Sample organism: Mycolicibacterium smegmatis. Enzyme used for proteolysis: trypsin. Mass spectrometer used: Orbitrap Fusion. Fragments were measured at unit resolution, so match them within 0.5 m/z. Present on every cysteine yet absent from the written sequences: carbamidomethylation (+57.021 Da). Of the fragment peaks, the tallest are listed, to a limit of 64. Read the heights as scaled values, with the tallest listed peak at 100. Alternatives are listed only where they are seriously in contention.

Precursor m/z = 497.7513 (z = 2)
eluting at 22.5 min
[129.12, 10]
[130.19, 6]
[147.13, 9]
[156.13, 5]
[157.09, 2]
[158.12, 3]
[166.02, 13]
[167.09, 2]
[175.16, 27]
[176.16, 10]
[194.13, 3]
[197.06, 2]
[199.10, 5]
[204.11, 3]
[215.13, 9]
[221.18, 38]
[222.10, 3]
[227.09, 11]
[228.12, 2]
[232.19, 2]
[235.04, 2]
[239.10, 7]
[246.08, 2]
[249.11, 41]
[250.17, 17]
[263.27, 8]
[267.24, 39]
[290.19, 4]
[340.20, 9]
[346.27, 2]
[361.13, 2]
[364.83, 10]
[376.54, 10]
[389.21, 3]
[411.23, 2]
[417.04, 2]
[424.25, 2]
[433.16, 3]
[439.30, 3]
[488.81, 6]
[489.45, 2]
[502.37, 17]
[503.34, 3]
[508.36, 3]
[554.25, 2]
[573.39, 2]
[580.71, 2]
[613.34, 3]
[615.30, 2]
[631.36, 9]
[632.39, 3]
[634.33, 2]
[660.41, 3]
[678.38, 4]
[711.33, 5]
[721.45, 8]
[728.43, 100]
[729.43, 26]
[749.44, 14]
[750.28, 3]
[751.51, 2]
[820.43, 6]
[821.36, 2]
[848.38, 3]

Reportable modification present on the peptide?
No, there is none to report.

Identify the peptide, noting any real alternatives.
EHPELVDR
Confidence: 0.99

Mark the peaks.
y1-NH3+ = 158.12, y1+ = 175.16, a2+ = 239.10, b2-H2O+ = 249.11, b2+ = 267.24, y2+ = 290.19, b3-H2O+ = 346.27, y6++ = 364.83, y3+ = 389.21, parent-H2O++ = 488.81, y4+ = 502.37, y4+ iso1 = 503.34, y5-H2O+ = 613.34, y5+ = 631.36, y5+ iso1 = 632.39, y6-NH3+ = 711.33, y6+ = 728.43, y6+ iso1 = 729.43, b7+ = 820.43, b7+ iso1 = 821.36, y7-NH3+ = 848.38

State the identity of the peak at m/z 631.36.
m/z 631.36 is identified as y5+, representing the last 5 residues (ELVDR), charge 1+.